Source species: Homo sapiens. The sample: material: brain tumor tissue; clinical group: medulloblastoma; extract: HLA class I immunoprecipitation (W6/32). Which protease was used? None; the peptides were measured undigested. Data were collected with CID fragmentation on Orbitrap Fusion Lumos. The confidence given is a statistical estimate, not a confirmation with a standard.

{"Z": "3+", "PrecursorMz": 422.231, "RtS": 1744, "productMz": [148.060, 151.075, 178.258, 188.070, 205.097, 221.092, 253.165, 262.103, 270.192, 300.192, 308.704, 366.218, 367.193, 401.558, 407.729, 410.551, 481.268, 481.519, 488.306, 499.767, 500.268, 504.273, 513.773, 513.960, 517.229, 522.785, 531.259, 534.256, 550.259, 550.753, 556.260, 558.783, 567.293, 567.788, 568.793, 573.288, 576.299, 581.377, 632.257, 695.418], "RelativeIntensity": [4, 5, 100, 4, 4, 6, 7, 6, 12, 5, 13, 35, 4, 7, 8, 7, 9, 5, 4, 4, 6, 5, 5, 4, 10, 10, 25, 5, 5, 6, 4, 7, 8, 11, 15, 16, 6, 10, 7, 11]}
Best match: KEFEDKKVEL (prob. 0.99)
PTMs: none
Theoretical neutral mass: 1263.6711 Da
Intensity explained: 27%
Backbone bonds with an ion: 6 of 9
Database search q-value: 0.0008
Source protein: Sin3 histone deacetylase corepressor complex component SDS3 (SUDS3, Q9H7L9)
Protein positions: 137-146
Organism: Homo sapiens
Order not shown by the fragments: F3-E4, K7-E9
Fragment ions:
366.218  y6²⁺
568.793  y9²⁺
308.704  y5²⁺
517.229  b4-NH3
567.293  b9²⁺
632.257  b5-NH3
558.783  b9-NH3²⁺
300.192  y5-NH3²⁺
504.273  y8²⁺
534.256  b4
488.306  y4